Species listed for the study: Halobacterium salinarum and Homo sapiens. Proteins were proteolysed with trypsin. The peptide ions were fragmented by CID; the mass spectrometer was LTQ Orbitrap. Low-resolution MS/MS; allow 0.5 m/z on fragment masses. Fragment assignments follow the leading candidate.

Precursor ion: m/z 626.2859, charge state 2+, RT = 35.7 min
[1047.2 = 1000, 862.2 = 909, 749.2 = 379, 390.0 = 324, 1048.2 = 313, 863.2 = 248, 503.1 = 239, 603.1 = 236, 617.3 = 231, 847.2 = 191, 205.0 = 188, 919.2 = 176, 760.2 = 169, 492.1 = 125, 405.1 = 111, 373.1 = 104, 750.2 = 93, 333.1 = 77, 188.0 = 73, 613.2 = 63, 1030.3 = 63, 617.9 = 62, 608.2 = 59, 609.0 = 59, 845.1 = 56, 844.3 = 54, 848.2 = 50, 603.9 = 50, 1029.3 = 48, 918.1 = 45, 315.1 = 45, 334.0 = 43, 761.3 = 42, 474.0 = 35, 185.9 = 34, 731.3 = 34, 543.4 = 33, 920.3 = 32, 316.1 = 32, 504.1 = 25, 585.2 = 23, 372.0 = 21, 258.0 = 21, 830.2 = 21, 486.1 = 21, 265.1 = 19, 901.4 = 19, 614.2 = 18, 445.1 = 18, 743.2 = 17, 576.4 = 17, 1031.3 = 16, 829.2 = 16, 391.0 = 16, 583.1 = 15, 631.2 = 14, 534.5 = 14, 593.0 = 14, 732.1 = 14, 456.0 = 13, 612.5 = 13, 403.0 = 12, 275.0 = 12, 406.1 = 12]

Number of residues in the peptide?
A total of 11 residues.

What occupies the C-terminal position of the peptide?
Tryptophan (W)

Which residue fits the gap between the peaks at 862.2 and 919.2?
The observed gap, 57.0, agrees with the residue mass of glycine (G), 57.0.

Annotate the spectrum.
333.1 is y2 +QW, 390.0 is y3 +G, 503.1 is y4 +L, 760.2 is y6 +EQ, 847.2 is y7 +S, 918.1 is y8 +A, 1047.2 is y9 +E, 334.0 is b3 +FGE, 405.1 is b4 +A, 492.1 is b5 +S, 749.2 is b7 +EQ, 862.2 is b8 +L, 919.2 is b9 +G, 372.0 is y3-H2O, 373.1 is y3-NH3, 486.1 is y4-NH3, 613.2 is y5-H2O, 830.2 is y7-NH3, 474.0 is b5-H2O, 603.1 is b6-H2O, 731.3 is b7-H2O, 844.3 is b8-H2O, 845.1 is b8-NH3, 205.0 is y1 or b2, 617.3 is prec-H2O 2+, 391.0 is y3 iso1, 406.1 is b4 iso1, 504.1 is y4 iso1, 603.9 is b6-H2O iso1, 750.2 is b7 iso1, 761.3 is y6 iso1, 848.2 is y7 iso1, 863.2 is b8 iso1, 920.3 is b9 iso1, 1048.2 is y9 iso1

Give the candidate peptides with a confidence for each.
FGEASEQLGQW, probability 0.99

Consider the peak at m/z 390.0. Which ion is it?
The annotation at m/z 390.0 is y3, which stands for the last 3 residues (GQW), charge 1+.

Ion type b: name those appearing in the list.
b3, b4, b5, b7, b8 and b9.

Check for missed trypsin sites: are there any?
No site was missed.